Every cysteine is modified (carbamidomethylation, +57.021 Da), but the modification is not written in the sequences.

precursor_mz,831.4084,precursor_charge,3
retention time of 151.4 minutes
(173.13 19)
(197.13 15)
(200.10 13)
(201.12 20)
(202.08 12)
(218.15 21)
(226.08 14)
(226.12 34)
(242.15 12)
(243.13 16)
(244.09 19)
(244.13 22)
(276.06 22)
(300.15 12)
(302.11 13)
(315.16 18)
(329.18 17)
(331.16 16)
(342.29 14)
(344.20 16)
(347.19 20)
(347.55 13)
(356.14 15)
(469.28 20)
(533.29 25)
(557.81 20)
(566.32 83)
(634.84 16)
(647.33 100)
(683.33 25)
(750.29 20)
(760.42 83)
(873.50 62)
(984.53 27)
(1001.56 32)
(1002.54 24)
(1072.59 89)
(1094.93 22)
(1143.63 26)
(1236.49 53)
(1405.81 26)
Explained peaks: 218.15 = y2 +AK, 347.19 = y3 +E, 533.29 = y5 +SV, 647.33 = y6 +N, 760.42 = y7 +L, 873.50 = y8 +L, 1001.56 = y9 +Q, 1072.59 = y10 +A, 1143.63 = y11 +A, 244.13 = b3 +GSV, 315.16 = b4 +A, 683.33 = b8, 1236.49 = b12, 201.12 = y2-17, 329.18 = y3-18, 984.53 = y9-17, 226.12 = b3-18, 197.13 = internal-PV, 200.10 = internal-AQ, 202.08 = internal-NS, 242.15 = internal-QL, 244.09 = internal-AGD, 276.06 = internal-CD, 300.15 = internal-DLA, 344.20 = internal-PVF, 469.28 = internal-QLLN, 750.29 = internal-PVFMCD
Call: GSVAGDPVFMCDLAAQLLNSVEAK (prob. 99%)
Precursor mass error: -2.1 ppm; Share of listed intensity explained: 73%; Backbone bonds with an ion: 13 of 23; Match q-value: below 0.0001; Measured neutral mass: 2491.203 Da; Residues the ladder does not order: G1-V3, G5-V8, F9-D12, S20-V21, A23-K24

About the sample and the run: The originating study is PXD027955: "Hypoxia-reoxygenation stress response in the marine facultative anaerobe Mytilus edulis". The origin of the sample is Mytilus edulis. Recorded for this sample: material: digestive gland mitochondria; extract: phosphoprotein enrichment; treatment: normoxic control. Protein digestion was performed with trypsin. The instrument was Q Exactive.